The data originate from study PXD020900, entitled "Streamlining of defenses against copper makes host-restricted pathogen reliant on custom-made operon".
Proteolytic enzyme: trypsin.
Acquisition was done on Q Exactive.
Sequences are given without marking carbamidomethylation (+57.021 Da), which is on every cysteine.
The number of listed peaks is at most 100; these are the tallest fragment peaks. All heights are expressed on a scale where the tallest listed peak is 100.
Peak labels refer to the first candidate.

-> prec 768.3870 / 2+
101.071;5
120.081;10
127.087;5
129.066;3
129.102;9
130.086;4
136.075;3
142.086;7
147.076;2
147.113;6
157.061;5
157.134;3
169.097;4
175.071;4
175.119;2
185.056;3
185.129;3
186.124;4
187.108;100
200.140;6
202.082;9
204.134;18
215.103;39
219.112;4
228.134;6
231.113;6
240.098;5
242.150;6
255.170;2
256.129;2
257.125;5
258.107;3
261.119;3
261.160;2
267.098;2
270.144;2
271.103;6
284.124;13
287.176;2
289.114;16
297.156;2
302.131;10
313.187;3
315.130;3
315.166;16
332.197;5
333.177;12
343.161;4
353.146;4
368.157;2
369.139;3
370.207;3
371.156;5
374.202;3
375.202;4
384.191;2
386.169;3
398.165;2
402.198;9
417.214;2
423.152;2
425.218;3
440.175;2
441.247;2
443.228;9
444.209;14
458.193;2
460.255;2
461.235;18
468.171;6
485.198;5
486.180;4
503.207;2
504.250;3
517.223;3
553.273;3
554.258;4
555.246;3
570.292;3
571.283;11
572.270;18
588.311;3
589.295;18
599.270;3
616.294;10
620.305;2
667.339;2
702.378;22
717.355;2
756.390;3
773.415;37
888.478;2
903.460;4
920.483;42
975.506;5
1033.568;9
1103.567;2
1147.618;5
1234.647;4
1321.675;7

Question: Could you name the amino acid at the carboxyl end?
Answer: K, lysine.

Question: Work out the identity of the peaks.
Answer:
* 187.11 = a2
* 920.48 = y8
* 215.10 = b2
* 773.42 = y7
* 702.38 = y6
* 204.13 = y2
* 461.24 = y4
* 572.27 = y5-17
* 589.30 = y5
* 315.17 = y3-18
* 289.11 = int(SSN)
* 444.21 = y4-17
* 284.12 = b3-18
* 333.18 = y3
* 571.28 = y5-18
* 120.08 = immonium F
* 302.13 = b3
* 616.29 = b6
* 129.10 = y1-18
* 402.20 = int(SSNL)
* 1033.57 = y9
* 202.08 = int(SN)
* 443.23 = y4-18
* 1321.68 = y12
* 271.10 = int(SSN-18)
* 242.15 = int(LQ)
* 228.13 = int(NL)
* 200.14 = int(NL-28)
* 147.11 = y1
* 257.13 = int(QQ)
* 1147.62 = y10
* 485.20 = b5-18
* 371.16 = b4-18
* 157.06 = int(SS-18)
* 101.07 = immonium Q
* 332.20 = int(LFA)
* 240.10 = int(QE-18)
* 1234.65 = y11
* 130.09 = y1-17
* 903.46 = y8-17
* 175.07 = int(SS)
* 375.20 = int(NLF)
* 486.18 = b5-17
* 186.12 = y2-18
* 219.11 = int(FA)
* 370.21 = int(LQQ)
* 258.11 = int(QE)
* 386.17 = int(QQE)
* 313.19 = int(ALQ)
* 599.27 = b6-17
* 157.13 = int(AL-28)
* 315.13 = int(QEG)
* 756.39 = y7-17
* 185.13 = int(AL)
* 368.16 = int(QQE-18)
* 460.26 = int(FALQ)
* 147.08 = int(SS-28)
* 503.21 = b5
* 261.16 = int(LF)
* 441.25 = int(ALQQ)

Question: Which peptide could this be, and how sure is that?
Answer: DVSSNLFALQQEGK [very high, 99%]

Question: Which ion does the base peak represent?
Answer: m/z: 187.108 | Ion: a2 | Description: the first 2 residues (DV), charge 1+, minus CO

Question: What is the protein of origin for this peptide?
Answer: Adenylosuccinate synthetase (purA, Q7WHP1), residues 208 to 221.